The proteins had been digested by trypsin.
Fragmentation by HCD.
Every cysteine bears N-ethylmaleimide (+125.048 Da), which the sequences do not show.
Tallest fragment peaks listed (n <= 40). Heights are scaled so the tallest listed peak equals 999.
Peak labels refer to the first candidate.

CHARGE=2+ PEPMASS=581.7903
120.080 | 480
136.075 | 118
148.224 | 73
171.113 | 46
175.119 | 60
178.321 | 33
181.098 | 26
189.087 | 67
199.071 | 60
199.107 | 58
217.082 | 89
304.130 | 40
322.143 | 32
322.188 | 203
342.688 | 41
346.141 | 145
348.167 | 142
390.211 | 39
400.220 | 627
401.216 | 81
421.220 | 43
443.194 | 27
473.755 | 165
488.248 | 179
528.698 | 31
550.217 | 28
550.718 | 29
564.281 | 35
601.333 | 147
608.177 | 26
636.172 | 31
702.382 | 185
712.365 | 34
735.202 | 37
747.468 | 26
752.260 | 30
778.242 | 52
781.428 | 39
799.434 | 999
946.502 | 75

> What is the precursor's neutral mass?
1161.566 Da, i.e. (m/z − 1.00728) × 2.

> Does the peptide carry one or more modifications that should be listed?
No.

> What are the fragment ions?
* 175.119 = y1+
* 401.216 = y3+
* 488.248 = y4+
* 601.333 = y5+
* 702.382 = y6+
* 799.434 = y7+
* 400.220 = y7++
* 946.502 = y8+
* 473.755 = y8++
* 217.082 = b2+
* 342.688 = y6-H2O++
* 781.428 = y7-H2O+
* 199.071 = b2-H2O+
* 346.141 = b3-H2O+
* 443.194 = b4-H2O+
* 189.087 = a2+
* 171.113 = int(PT-CO)
* 181.098 = int(PT-H2O)
* 199.107 = int(PT)
* 120.080 = immonium F

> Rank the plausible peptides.
DTFPTLSPER, 99%

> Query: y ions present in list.
y1, y3, y4, y5, y6, y7 and y8.

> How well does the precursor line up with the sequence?
Theoretical m/z = 581.7906, thus error = -0.5 ppm.

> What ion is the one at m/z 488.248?
m/z 488.248 corresponds to y4+, i.e. the last 4 residues (SPER), charge 1+.